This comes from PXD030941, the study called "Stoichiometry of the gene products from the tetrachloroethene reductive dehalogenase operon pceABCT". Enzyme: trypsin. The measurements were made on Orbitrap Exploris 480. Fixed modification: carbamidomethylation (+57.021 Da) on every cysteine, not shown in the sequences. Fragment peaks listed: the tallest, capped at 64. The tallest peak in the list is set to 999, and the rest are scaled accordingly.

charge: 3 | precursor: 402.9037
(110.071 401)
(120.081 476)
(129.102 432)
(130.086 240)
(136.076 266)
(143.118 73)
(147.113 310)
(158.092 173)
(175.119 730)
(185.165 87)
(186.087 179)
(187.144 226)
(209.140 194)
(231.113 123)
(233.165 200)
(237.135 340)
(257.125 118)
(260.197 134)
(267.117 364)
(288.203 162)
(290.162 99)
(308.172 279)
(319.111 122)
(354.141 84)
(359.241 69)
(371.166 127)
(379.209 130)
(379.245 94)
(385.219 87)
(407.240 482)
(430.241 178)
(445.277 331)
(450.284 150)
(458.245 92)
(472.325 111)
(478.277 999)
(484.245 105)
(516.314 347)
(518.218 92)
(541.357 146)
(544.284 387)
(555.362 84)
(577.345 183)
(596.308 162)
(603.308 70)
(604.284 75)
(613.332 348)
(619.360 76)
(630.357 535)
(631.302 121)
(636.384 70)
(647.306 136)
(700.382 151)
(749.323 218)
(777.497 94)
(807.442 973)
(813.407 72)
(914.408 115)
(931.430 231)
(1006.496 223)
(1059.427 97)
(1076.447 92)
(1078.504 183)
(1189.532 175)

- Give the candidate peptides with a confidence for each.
  HVAVAVNAGQIK [near certain]

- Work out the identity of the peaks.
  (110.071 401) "immonium H"
(120.081 476) "none"
(129.102 432) "y1-H2O"
(130.086 240) "y1-NH3"
(136.076 266) "none"
(143.118 73) "none"
(147.113 310) "y1"
(158.092 173) "none"
(175.119 730) "none"
(185.165 87) "none"
(186.087 179) "none"
(187.144 226) "none"
(209.140 194) "a2"
(231.113 123) "none"
(233.165 200) "none"
(237.135 340) "b2"
(257.125 118) "internal-AGQ"
(260.197 134) "y2"
(267.117 364) "none"
(288.203 162) "none"
(290.162 99) "b3-H2O"
(308.172 279) "b3"
(319.111 122) "none"
(354.141 84) "none"
(359.241 69) "none"
(371.166 127) "internal-NAGQ"
(379.209 130) "none"
(379.245 94) "a4"
(385.219 87) "none"
(407.240 482) "b4"
(430.241 178) "none"
(445.277 331) "y4"
(450.284 150) "a5"
(458.245 92) "none"
(472.325 111) "none"
(478.277 999) "b5"
(484.245 105) "none"
(516.314 347) "y5"
(518.218 92) "none"
(541.357 146) "none"
(544.284 387) "none"
(555.362 84) "none"
(577.345 183) "b6"
(596.308 162) "none"
(603.308 70) "none"
(604.284 75) "none"
(613.332 348) "y6-NH3"
(619.360 76) "none"
(630.357 535) "y6"
(631.302 121) "none"
(636.384 70) "none"
(647.306 136) "none"
(700.382 151) "none"
(749.323 218) "none"
(777.497 94) "none"
(807.442 973) "none"
(813.407 72) "none"
(914.408 115) "none"
(931.430 231) "none"
(1006.496 223) "none"
(1059.427 97) "none"
(1076.447 92) "none"
(1078.504 183) "none"
(1189.532 175) "none"

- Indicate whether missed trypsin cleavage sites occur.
  Zero.

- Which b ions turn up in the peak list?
  b2, b3, b4, b5 and b6.

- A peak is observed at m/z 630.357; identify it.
  m/z 630.357 corresponds to y6, i.e. the last 6 residues (NAGQIK), charge 1+.

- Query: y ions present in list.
  y1, y2, y4, y5 and y6.